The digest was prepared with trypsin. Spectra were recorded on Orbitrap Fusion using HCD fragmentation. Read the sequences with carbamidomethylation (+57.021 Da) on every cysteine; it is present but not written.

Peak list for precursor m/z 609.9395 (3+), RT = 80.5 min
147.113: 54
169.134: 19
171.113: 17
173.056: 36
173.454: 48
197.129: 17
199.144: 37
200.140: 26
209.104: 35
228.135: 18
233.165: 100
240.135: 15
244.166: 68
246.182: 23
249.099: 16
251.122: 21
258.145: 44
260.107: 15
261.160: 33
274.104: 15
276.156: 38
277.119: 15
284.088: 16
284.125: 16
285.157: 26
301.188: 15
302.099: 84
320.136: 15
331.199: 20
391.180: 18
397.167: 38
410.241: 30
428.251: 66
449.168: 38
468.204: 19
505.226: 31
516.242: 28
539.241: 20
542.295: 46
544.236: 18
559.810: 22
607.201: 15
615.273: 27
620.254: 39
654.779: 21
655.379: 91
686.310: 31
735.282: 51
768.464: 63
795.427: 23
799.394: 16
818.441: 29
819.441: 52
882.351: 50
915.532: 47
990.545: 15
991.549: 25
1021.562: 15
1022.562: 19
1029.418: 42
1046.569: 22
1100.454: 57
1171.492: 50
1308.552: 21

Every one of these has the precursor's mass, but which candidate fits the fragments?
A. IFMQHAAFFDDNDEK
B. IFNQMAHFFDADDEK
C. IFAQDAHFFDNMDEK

The answer is A.

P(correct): 0.99
Peaks accounted for: 147.113 is y1; 233.165 is a2; 258.145 is y2-H2O; 261.160 is b2; 276.156 is y2; 391.180 is y3; 397.167 is internal MQH; 468.204 is internal MQHA; 505.226 is y4; 544.236 is internal FMQH; 620.254 is y5; 654.779 is y11++; 735.282 is y6; 799.394 is b7; 882.351 is y7; 1029.418 is y8; 1100.454 is y9; 1171.492 is y10; 1308.552 is y11